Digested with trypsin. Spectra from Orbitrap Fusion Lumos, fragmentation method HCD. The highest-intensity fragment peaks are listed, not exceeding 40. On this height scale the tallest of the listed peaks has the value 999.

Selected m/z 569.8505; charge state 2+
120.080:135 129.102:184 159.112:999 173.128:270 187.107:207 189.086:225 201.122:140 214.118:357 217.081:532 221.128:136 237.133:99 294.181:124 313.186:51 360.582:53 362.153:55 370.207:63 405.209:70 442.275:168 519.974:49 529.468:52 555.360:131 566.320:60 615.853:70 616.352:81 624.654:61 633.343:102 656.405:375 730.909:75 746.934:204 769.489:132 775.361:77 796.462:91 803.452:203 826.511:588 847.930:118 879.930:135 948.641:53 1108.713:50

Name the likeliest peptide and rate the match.
GGVVGLTLPVAR
Confidence in the match: 99%

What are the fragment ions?
214.12,b(3)
313.19,b(4)
370.21,b(5)
442.28,y(4)
555.36,y(5)
656.41,y(6)
769.49,y(7)
826.51,y(8)

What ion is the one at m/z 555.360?
The signal at m/z 555.360 is annotated y(5): the last 5 residues (LPVAR), charge 1+.

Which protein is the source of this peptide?
3-hydroxyacyl-CoA dehydrogenase (MSMEG_0216, A0QNZ3), residues 173 to 184 (other genes whose proteins hold it: 1).

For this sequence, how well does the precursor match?
m/z (calc) = 569.8508; error = -0.5 ppm.